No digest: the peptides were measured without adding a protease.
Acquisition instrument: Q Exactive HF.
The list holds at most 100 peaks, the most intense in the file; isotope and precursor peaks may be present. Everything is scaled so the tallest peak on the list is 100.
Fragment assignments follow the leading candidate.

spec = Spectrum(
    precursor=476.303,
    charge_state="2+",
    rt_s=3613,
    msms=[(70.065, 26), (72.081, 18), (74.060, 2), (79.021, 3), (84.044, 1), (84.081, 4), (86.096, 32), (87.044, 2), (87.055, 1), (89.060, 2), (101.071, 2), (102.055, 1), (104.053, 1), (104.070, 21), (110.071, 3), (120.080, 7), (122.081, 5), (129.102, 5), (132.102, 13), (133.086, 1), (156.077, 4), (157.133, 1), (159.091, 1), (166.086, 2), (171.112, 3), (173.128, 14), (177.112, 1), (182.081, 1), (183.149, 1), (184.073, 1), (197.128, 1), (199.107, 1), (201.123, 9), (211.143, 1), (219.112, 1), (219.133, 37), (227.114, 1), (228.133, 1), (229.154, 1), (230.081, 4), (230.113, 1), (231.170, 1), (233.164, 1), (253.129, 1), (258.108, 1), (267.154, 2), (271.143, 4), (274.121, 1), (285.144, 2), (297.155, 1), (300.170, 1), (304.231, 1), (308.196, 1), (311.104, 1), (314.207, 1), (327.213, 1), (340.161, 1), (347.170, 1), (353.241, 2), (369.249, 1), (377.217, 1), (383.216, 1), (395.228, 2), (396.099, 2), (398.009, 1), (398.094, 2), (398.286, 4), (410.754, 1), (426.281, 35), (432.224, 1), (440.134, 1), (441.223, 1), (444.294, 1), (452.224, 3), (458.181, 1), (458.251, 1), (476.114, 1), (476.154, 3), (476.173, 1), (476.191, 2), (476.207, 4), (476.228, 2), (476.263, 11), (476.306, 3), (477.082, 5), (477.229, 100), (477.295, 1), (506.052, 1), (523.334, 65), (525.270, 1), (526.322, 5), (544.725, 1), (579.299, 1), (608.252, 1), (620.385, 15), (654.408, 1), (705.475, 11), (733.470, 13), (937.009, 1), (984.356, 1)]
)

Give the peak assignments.
132.102 (y1) | 219.133 (y2) | 526.322 (y5) | 327.213 (b3) | 426.281 (b4) | 523.334 (b5) | 620.385 (b6) | 733.470 (b7) | 410.754 (b8++) | 201.123 (y2-H2O) | 314.207 (y3-H2O) | 398.286 (a4) | 705.475 (a7) | 171.112 (int. AV) | 183.149 (int. PI-CO) | 197.128 (int. VP) | 211.143 (int. PI) | 308.196 (int. PPI) | 395.228 (int. PPIS) | 70.065 (imm. P) | 72.081 (imm. V) | 86.096 (imm. L/I)

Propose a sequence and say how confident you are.
RAVVPPISL
Conf.: almost certain